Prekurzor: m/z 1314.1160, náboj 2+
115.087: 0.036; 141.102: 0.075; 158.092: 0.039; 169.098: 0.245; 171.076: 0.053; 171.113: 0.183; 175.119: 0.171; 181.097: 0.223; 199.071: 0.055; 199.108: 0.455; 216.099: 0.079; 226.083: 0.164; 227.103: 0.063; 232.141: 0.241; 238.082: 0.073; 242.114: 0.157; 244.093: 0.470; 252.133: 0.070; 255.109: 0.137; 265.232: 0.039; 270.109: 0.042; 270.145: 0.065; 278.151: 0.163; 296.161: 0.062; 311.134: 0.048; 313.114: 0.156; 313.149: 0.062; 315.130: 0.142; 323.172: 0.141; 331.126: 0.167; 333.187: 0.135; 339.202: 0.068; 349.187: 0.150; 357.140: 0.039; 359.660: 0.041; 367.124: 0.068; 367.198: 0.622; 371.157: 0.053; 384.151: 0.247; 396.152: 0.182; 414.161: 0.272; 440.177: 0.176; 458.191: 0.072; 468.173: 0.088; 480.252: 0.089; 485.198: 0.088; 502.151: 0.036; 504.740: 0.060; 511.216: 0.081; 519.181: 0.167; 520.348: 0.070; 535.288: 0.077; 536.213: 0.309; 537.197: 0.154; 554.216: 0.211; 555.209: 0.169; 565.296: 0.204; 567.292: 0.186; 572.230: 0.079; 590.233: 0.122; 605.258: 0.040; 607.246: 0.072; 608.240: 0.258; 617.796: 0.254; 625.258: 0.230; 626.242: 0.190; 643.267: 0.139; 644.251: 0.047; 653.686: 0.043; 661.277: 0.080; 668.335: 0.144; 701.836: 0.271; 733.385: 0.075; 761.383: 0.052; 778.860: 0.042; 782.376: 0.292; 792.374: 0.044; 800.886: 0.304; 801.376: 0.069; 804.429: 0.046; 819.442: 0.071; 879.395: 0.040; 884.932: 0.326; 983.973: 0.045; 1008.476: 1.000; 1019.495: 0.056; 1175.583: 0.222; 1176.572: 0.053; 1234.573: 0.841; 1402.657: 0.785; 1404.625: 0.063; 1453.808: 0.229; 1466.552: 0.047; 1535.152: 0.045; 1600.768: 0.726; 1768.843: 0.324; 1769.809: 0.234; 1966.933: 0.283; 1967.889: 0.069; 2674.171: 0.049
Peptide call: NESTASAPTPAPTPAPEPENTSFTGR
Chance of being right: 98%
Modified residues: none
Molecular formula: C111H171N31O43
Explained intensity: 64%
Backbone bonds with an ion: 16 of 25
Organism: Neurospora crassa
Precursor neutral mass: 2626.217 Da
Order not shown by the fragments: N1-E2, T4-S6, P8-T9, P10-A11, P12-T13, P14-A15, P16-E17, P18-E19
Matched peaks: internal AP-CO (141.102), y1-NH3 (158.092), internal AP (169.098), internal PT-CO (171.113), y1 (175.119), internal PT-H2O (181.097), internal PT (199.108), a2 (216.099), b2-H2O (226.083), internal PE (227.103), y2 (232.141), b2 (244.093), internal APT-H2O (252.133), internal APT (270.145), internal PTP-H2O (278.151), internal PTP (296.161), b3-H2O (313.114), b3 (331.126), y3 (333.187), internal APTP (367.198), b4-H2O (414.161), y4 (480.252), b5-H2O (485.198), internal PAPTPA (535.288), internal PTPAPT (565.296), y5 (567.292), b6-H2O (572.230), b6 (590.233), b7-H2O (643.267), b7-NH3 (644.251), b7 (661.277), y6 (668.335), y13^2 (701.836), y7 (782.376), y15-NH3^2 (792.374), y15^2 (800.886), y17^2 (884.932), y19^2 (983.973), y9 (1008.476), y20^2 (1019.495), y11 (1234.573), y13 (1402.657), y15 (1600.768), y17 (1768.843), y19 (1966.933)

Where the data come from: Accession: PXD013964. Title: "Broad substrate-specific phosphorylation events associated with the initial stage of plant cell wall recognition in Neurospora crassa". The sample comes from Neurospora crassa. Sample details: strain: FGSC 2489; genotype: wild type; medium: Vogel's salts, pre-grown on 2% sucrose; treatment: cellobiose; dose: 0.5%; time: 2 minute. Protease for the digest: trypsin. Note that the instrument was Q Exactive.